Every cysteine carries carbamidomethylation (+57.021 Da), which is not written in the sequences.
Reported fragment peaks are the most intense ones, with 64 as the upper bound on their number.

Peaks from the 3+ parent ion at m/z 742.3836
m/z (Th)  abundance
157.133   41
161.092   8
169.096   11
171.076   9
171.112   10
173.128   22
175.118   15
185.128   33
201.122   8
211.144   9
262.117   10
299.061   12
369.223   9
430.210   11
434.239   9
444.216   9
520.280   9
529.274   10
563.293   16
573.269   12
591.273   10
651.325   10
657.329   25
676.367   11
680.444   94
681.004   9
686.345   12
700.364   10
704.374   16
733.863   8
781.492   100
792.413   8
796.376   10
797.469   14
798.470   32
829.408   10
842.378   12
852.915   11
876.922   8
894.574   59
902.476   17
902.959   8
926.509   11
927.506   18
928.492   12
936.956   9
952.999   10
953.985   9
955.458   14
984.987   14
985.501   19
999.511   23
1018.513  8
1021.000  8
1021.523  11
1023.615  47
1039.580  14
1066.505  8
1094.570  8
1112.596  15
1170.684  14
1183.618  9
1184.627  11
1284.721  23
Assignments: [(157.13, "a2"), (185.13, "b2"), (657.33, "y17(3+)"), (999.51, "y9"), (985.50, "y17(2+)"), (704.37, "y13-NH3(2+)"), (563.29, "y5"), (1112.60, "y10"), (1184.63, "y11 isotope"), (700.36, "y6"), (829.41, "y7"), (1183.62, "y11"), (936.96, "y16(2+)"), (1094.57, "y10-H2O"), (1021.00, "y18(2+)")]
Putative peptide: ALAPTW(+31.99)EQLALGLEHSETVK (prob. 0.35)

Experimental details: Material from Cricetulus griseus was analysed. Experimental condition: strain: CHO-K1 (monoclonal antibody producing); material: cells; medium: SFM-II; treatment: temperature shift to 31 °C. For digestion, trypsin was used. MS/MS on Orbitrap Eclipse, fragmentation by HCD.